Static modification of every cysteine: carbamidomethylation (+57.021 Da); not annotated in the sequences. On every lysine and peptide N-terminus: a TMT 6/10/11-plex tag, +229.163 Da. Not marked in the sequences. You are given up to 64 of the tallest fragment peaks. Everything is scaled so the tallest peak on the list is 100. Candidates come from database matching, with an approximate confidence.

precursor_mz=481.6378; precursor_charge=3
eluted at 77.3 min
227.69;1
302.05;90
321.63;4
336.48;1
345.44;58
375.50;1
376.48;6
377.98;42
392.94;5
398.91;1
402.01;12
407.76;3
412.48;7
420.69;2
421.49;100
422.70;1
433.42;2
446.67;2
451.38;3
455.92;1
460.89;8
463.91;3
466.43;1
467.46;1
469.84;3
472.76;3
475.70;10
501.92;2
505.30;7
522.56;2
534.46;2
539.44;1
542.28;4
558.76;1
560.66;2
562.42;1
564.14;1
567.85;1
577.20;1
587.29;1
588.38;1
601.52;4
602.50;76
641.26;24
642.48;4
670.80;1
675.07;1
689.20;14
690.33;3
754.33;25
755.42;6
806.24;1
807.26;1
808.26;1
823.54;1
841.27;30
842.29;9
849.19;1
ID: QLAVISPEK
Certainty: firm
Chemical formula: C60[13C]8H117N13[15N]2O18; Monoisotopic mass: 1441.8910 Da; Mass error: +0.4 ppm; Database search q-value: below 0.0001; From protein: Zinc finger RNA-binding protein (Zfr, O88532); Organism: Mus musculus; Order taken from the database: Q1-A3, E8-K9
Interpreted peaks:
227.69;1 (?)
302.05;90 (y3^2)
321.63;4 (?)
336.48;1 (?)
345.44;58 (y4^2)
375.50;1 (?)
376.48;6 (?)
377.98;42 (b5^2)
392.94;5 (?)
398.91;1 (?)
402.01;12 (y5^2)
407.76;3 (?)
412.48;7 (?)
420.69;2 (?)
421.49;100 (b6^2)
422.70;1 (?)
433.42;2 (?)
446.67;2 (?)
451.38;3 (y6^2)
455.92;1 (?)
460.89;8 (b7-H2O^2)
463.91;3 (?)
466.43;1 (?)
467.46;1 (?)
469.84;3 (b7^2)
472.76;3 (?)
475.70;10 (p-H2O^3)
501.92;2 (?)
505.30;7 (y2)
522.56;2 (?)
534.46;2 (?)
539.44;1 (?)
542.28;4 (b3)
558.76;1 (?)
560.66;2 (?)
562.42;1 (?)
564.14;1 (?)
567.85;1 (?)
577.20;1 (?)
587.29;1 (?)
588.38;1 (?)
601.52;4 (?)
602.50;76 (y3)
641.26;24 (b4)
642.48;4 (?)
670.80;1 (?)
675.07;1 (?)
689.20;14 (y4)
690.33;3 (y4 13C)
754.33;25 (b5)
755.42;6 (b5 13C)
806.24;1 (?)
807.26;1 (?)
808.26;1 (?)
823.54;1 (?)
841.27;30 (b6)
842.29;9 (b6 13C)
849.19;1 (?)

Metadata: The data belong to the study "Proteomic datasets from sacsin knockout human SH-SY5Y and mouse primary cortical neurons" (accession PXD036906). The sample was prepared from Mus musculus. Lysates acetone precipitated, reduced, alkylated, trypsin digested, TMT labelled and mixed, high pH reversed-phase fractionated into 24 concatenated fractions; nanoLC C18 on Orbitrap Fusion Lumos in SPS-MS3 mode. Proteolytic enzyme: trypsin. Fragmentation was done with CID. The fragment scans are low resolution (about ±0.5 m/z).